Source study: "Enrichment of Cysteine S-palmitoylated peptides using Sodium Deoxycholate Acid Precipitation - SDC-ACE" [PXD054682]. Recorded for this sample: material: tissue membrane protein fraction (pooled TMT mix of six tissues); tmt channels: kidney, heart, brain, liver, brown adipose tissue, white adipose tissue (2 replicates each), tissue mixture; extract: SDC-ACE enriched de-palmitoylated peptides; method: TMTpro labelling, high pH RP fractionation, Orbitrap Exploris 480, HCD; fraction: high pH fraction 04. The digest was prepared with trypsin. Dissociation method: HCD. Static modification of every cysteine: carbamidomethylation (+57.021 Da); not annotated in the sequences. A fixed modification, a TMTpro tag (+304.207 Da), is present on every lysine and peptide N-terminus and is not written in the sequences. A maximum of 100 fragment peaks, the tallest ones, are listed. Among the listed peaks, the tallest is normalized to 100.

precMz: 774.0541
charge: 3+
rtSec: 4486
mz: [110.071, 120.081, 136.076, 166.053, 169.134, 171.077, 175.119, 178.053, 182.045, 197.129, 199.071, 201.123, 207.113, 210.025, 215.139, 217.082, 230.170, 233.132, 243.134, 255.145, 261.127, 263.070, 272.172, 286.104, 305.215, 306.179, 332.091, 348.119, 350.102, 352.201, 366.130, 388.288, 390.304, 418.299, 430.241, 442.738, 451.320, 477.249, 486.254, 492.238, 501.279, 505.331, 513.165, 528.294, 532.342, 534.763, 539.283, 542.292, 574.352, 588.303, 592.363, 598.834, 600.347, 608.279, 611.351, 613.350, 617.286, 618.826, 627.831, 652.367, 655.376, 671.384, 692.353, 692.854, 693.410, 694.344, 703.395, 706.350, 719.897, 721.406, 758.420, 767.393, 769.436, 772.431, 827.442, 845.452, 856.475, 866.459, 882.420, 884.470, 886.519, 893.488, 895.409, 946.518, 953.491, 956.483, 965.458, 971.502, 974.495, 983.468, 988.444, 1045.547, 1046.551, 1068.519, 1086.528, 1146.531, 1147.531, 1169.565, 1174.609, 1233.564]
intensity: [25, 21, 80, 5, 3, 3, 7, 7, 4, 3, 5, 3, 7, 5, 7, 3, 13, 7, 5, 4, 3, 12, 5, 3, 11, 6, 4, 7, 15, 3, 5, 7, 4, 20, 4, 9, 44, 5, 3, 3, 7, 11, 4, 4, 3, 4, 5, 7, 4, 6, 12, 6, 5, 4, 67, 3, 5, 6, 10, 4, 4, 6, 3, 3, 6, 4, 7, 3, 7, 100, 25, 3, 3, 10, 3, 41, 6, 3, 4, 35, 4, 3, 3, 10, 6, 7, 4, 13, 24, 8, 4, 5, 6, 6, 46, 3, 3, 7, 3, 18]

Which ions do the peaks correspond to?
- imm(F), 120.081
- imm(Y), 136.076
- internal SE-18, 199.071
- internal IE-28, 215.139
- internal SE, 217.082
- internal M[Oxidation]I-28, 233.132
- internal IE, 243.134
- internal M[Oxidation]I, 261.127
- internal DM[Oxidation], 263.070
- intact tag, 305.215
- y2(2+), 306.179
- internal SDM[Oxidation]-18, 332.091
- internal YSD-18, 348.119
- internal SDM[Oxidation], 350.102
- internal YSD, 366.130
- a1, 390.304
- b1, 418.299
- y1, 451.320
- b2, 505.331
- internal YSDM[Oxidation], 513.165
- b3-18, 574.352
- b3, 592.363
- y2, 611.351
- a4, 693.410
- b4-18, 703.395
- b4, 721.406
- y3, 758.420
- y4-18, 827.442
- y4, 845.452
- a5, 856.475
- b5-18, 866.459
- b5, 884.470
- b6-18, 953.491
- y5-18, 956.483
- b6, 971.502
- y5, 974.495
- b7-18, 1068.519
- b7, 1086.528
- b8-64, 1169.565
- b8, 1233.564

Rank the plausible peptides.
ISSEYSDM[Oxidation]IESFCK, firm, 99%

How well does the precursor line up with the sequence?
Compared with the calculated m/z (774.0493), the error amounts to +6.2 ppm.

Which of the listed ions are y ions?
y1, y2, y3, y4 and y5.

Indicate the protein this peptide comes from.
UDP-glucuronosyltransferase (Ugt2b1, Q8R084, Mus musculus), residues 116 to 129.

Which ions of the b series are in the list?
b1, b2, b3, b4, b5, b6, b7 and b8.